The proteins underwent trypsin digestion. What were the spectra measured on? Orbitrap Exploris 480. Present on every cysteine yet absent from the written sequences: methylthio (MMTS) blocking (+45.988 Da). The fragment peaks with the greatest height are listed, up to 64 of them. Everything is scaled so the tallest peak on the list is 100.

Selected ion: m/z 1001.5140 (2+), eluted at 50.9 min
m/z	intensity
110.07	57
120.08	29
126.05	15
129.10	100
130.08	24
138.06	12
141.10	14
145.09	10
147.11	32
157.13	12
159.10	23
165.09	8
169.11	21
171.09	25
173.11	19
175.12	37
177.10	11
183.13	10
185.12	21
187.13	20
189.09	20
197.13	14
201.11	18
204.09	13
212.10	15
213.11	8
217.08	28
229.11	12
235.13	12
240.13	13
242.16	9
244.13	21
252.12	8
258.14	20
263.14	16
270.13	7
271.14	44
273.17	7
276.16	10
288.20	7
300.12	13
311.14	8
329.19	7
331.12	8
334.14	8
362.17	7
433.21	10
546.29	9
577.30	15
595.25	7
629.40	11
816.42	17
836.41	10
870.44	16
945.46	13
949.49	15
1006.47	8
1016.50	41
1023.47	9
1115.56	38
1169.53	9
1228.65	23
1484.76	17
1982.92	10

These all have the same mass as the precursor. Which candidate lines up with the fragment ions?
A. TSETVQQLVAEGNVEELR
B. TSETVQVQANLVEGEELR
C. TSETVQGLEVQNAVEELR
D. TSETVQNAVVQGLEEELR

A.

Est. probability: 99%
Fragment annotation:
ion	m/z
y1	175.12
y2	288.20
y4	546.29
y7	816.42
y8	945.46
y9	1016.50
y10	1115.56
y11	1228.65
y13	1484.76
b2	189.09
b3-H2O	300.12